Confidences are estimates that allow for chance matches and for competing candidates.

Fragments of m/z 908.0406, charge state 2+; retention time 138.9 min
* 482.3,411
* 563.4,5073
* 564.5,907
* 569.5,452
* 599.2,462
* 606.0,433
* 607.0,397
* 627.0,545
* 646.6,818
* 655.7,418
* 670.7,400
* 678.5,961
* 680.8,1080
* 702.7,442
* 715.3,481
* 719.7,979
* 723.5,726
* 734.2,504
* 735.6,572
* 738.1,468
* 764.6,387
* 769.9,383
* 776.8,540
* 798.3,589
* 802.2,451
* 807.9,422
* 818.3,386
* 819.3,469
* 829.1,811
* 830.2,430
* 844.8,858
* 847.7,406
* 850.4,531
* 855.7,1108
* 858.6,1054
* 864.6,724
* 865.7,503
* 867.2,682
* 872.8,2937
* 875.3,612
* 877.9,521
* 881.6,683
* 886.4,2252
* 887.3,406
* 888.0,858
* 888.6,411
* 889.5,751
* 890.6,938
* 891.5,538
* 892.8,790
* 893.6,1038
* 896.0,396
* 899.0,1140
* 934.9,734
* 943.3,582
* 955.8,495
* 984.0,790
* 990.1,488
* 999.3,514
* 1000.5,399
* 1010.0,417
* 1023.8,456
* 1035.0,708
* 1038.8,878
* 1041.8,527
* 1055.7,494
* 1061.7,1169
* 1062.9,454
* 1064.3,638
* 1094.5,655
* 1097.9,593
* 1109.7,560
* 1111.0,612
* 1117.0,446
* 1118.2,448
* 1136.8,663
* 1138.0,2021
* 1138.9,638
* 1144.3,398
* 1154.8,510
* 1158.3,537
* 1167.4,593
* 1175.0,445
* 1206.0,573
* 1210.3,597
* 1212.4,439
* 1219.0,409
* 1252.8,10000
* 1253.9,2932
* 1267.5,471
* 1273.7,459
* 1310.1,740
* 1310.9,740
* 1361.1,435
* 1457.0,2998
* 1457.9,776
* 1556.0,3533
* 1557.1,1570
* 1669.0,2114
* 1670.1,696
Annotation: 563.4: y5; 678.5: y6 +D; 1061.7: y9 +RQV; 858.6: y15++; 1038.8: b9; 1138.0: b10 +V; 1252.8: b11 +D; 1457.0: b13 +GF; 1556.0: b14 +V; 1669.0: b15 +I; 888.6: y8-NH3; 893.6: b8-NH3; 899.0: precursor-H2O++; 564.5: y5 isotope; 1138.9: b10 isotope; 1253.9: b11 isotope; 1457.9: b13 isotope; 1557.1: b14 isotope; 1670.1: b15 isotope
Best candidate: VLLESVLRQVDGFVIK
Confidence in the match: 0.99
Other candidates: n/a
Modified residues: none | Monoisotopic mass: 1814.0666 Da | Mass error: +0.0 ppm | Cleavages seen: 8 of 15 | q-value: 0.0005 | Source protein: Aconitate hydratase A (citB, P09339) | Location: 51-66 | Observed mass: 1814.067 Da

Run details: Source organism: Bacillus subtilis subsp. subtilis str. 168. Protease for the digest: trypsin. The technique used to fragment the peptides was CID. Fragment tolerance: 0.5 m/z.